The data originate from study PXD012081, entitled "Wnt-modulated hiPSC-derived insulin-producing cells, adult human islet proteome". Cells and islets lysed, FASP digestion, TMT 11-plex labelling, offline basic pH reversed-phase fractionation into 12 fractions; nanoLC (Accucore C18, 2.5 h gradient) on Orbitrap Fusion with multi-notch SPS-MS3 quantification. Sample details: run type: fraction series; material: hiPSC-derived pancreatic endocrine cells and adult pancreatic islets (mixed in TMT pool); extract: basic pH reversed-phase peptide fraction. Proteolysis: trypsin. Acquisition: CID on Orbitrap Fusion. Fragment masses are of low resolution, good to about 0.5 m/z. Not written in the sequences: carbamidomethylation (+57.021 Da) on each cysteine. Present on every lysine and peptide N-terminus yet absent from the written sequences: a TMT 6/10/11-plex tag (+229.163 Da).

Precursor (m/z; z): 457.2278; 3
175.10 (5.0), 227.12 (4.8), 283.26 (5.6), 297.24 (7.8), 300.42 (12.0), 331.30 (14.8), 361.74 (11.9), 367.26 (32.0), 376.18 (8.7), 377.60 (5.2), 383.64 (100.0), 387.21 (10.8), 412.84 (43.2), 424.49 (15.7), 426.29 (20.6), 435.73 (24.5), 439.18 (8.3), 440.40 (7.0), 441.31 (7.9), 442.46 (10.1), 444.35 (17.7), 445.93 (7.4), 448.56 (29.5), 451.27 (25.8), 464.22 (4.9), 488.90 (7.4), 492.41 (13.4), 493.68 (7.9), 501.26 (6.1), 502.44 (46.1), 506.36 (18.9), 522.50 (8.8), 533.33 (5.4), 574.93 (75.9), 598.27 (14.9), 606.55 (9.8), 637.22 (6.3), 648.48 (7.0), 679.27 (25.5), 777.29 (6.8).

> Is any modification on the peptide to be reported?
No modifications to list.

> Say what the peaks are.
{"y(1)": 175.10, "y(3)": 387.21, "y(4)": 501.26, "y(5)": 648.48, "y(6)": 777.29, "y(8)^2": 502.44, "b(1)": 367.26, "b(2)": 464.22, "b(3)^2": 297.24, "b(4)^2": 361.74, "b(6)^2": 492.41, "b(8)^2": 598.27, "b(5)-H2O^2": 426.29, "parent-H2O^3": 451.27}

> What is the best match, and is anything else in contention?
- HPEEFNPDR (99%)